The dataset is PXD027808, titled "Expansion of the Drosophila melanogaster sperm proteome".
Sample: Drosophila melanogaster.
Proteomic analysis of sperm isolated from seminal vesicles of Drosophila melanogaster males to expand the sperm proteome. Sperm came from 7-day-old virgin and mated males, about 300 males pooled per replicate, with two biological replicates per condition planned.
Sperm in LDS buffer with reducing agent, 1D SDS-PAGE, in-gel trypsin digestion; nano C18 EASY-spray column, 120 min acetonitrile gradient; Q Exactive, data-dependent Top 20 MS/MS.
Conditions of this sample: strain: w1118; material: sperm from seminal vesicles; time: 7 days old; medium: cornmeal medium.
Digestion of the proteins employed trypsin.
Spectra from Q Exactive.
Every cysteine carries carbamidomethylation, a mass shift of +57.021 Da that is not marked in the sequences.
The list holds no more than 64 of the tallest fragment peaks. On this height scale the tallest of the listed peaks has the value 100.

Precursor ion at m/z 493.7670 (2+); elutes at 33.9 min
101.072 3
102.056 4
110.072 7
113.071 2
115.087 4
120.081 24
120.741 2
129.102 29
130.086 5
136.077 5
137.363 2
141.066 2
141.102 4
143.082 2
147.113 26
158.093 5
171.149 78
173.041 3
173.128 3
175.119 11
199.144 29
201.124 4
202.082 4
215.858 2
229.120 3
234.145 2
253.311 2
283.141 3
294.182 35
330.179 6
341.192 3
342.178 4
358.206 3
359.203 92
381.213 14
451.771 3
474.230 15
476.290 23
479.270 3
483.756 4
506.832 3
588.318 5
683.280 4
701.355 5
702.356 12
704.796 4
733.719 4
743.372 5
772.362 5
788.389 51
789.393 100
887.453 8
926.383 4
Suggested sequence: VVSNIDPSR
Match probability: 99%
Modifications: none; Formula: C41H71N13O15; Backbone bonds with an ion: 6 of 8; Taxon: Drosophila melanogaster; Neutral mass: 985.519 Da; Order taken from the database: N4-I5, P7-S8
Peak identities: {"158.093": "y1-NH3", "171.149": "a2", "175.119": "y1", "199.144": "b2", "201.124": "internal ID-CO", "202.082": "internal SN", "229.120": "internal ID", "341.192": "y3-H2O", "342.178": "y3-NH3", "359.203": "y3", "474.230": "y4", "701.355": "y6", "788.389": "y7", "887.453": "y8"}